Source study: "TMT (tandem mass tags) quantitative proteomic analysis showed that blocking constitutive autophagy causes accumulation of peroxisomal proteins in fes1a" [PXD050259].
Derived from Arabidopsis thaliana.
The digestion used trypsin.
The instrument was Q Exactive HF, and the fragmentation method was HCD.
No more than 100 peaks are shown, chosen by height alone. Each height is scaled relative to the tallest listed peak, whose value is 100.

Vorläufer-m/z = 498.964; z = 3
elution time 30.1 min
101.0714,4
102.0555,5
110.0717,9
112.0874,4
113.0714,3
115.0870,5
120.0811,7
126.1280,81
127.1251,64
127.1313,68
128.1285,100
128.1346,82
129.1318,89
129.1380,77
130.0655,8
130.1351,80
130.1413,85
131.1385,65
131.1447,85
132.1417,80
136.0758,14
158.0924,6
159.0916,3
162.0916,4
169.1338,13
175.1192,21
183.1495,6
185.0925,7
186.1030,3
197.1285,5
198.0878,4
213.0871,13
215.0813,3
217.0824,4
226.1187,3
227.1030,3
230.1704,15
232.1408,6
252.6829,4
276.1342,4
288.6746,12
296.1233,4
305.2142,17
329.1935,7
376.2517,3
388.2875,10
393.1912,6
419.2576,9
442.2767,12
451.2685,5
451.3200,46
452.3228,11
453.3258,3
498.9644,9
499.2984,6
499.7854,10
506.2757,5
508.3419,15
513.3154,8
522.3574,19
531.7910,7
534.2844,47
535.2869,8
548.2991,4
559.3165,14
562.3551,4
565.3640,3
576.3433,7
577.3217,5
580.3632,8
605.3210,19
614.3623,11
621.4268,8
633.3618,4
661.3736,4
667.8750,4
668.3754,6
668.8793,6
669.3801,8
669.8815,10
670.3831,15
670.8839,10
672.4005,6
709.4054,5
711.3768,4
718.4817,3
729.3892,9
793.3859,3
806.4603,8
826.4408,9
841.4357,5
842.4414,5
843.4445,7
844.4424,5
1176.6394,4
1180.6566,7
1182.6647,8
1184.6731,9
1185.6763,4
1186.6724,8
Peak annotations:
* 102.0555 = E immonium
* 112.0874 = R-NH3 immonium
* 126.1280 = reporter
* 127.1251 = reporter
* 127.1313 = reporter
* 128.1285 = reporter
* 128.1346 = reporter
* 129.1318 = reporter
* 129.1380 = reporter
* 130.1351 = reporter
* 130.1413 = reporter
* 131.1385 = reporter
* 131.1447 = reporter
* 132.1417 = reporter
* 288.6746 = b2(2+)
* 305.2142 = cleaved tag
* 451.2685 = y5-H2O(2+)
* 451.3200 = y1
* 452.3228 = y1 M+1
* 453.3258 = y1 M+2
* 498.9644 = p(3+)
* 499.2984 = p(3+) M+1
* 559.3165 = b2-NH3
* 562.3551 = y2-H2O
* 576.3433 = b2
* 580.3632 = y2
* 672.4005 = b3-NH3
* 709.4054 = y3
* 806.4603 = y4
Ranking:
1. [TMTpro]-RDIPEEK[TMTpro] (98%)
Molecular formula: C53[13C]14H113N13[15N]4O20
Bond coverage: 5 of 6
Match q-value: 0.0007
Observed mass: 1493.870 Da
Residues the ladder does not order: R1-D2